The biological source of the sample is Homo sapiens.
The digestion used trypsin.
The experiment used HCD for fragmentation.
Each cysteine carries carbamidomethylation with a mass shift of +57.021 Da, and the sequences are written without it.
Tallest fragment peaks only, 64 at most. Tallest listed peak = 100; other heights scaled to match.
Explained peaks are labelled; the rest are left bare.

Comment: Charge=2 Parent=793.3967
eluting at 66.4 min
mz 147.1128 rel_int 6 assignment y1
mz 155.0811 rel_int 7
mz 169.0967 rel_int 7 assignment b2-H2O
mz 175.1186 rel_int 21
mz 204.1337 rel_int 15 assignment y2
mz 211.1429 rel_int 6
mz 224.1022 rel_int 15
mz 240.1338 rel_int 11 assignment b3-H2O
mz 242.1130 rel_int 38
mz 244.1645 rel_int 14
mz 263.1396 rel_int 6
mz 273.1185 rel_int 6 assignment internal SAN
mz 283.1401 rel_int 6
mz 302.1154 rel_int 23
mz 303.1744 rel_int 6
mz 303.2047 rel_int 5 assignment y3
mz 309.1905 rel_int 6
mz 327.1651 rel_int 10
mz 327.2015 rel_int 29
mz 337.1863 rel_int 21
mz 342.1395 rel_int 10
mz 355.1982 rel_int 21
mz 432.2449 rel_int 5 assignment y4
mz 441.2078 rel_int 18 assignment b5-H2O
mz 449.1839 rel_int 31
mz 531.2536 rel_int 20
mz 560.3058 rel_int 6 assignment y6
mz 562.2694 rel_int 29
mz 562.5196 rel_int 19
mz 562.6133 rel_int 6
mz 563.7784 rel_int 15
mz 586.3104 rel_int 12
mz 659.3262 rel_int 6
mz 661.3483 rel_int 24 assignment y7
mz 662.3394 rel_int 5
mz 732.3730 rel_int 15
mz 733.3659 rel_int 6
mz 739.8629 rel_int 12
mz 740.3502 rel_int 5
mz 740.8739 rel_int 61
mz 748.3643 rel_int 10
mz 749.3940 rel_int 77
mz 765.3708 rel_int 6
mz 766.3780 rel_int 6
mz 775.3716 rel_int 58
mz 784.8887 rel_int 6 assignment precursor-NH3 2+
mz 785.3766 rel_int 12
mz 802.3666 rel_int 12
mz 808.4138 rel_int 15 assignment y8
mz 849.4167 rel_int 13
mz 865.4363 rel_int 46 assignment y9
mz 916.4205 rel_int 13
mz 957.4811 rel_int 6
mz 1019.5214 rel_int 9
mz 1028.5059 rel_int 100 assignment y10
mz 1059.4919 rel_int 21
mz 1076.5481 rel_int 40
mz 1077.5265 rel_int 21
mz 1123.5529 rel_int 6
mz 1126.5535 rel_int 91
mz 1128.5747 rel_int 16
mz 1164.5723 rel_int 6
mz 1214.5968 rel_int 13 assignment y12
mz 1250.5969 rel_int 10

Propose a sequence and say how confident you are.
VSANSVYGFTGAQ(deam)VGK - 0.99

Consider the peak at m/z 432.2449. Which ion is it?
What appears at m/z 432.2449 is y4, namely the last 4 residues (QVGK), charge 1+.

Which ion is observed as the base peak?
That's y10 at m/z 1028.5059, in other words the last 10 residues (YGFTGAQVGK), charge 1+.